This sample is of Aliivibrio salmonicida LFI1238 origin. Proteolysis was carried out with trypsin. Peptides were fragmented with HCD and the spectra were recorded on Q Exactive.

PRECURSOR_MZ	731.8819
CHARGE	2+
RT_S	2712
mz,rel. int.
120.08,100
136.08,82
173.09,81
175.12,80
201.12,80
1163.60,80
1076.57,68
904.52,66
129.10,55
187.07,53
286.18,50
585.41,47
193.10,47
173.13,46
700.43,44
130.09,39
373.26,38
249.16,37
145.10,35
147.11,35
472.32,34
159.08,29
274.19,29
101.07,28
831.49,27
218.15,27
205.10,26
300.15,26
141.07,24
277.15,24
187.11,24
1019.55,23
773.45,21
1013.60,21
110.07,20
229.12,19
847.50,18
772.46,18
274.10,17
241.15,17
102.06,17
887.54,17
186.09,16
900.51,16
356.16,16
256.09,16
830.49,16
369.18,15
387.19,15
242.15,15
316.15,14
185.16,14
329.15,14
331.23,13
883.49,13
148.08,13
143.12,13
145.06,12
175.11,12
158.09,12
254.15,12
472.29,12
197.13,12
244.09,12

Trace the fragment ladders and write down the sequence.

The 2+ precursor ion, m/z 731.8819, has neutral mass 1461.749 Da.

From the C-terminus, the y series, with water plus one proton (19.018) as its origin:
y1 175.12: +156.10 = R
y2 274.19: +99.07 = V
y3 373.26: +99.07 = V
y4 472.32: +99.06 = V
y5 585.41: +113.09 = L/I
y6 700.43: +115.02 = D
y7 847.50: +147.07 = F
y8 904.52: +57.02 = G
y9 1019.55: +115.03 = perhaps D
y10 1076.57: +57.02 = G
y11 1163.60: +87.03 = S
From the last y ion up to MH+: 299.16 = a gap consistent with L/I + W

b series from the N-terminal end, starting value H+ (1.007):
b(n) 187.07: +186.06 = a gap consistent with W, or A + D, or E + G
b(n) 300.15: +113.08 = L/I
b(n) 387.19: +87.04 = S

Partial sequence: [186.06]LSG[115.03]GFDLVVVR. Read L as L or I.

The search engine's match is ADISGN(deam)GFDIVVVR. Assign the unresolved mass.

The gap of 186.06 is AD, calculated 186.064.
The gap of 115.03 is N(deam), calculated 115.027.
Peptide mass: 1461.746 Da (calculated).

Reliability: 0.99
Peaks accounted for: 120.08 [Imm-F], 145.06 [int. SG], 158.09 [y1-NH3], 159.08 [a2], 173.13 [int. IS-CO], 175.12 [y1], 187.07 [b2], 201.12 [int. IS], 205.10 [int. GF], 229.12 [int. DI], 274.19 [y2], 300.15 [b3], 316.15 [int. DIS], 369.18 [b4-H2O], 373.26 [y3], 387.19 [b4], 472.32 [y4], 585.41 [y5], 700.43 [y6], 847.50 [y7], 904.52 [y8], 1019.55 [y9], 1076.57 [y10], 1163.60 [y11]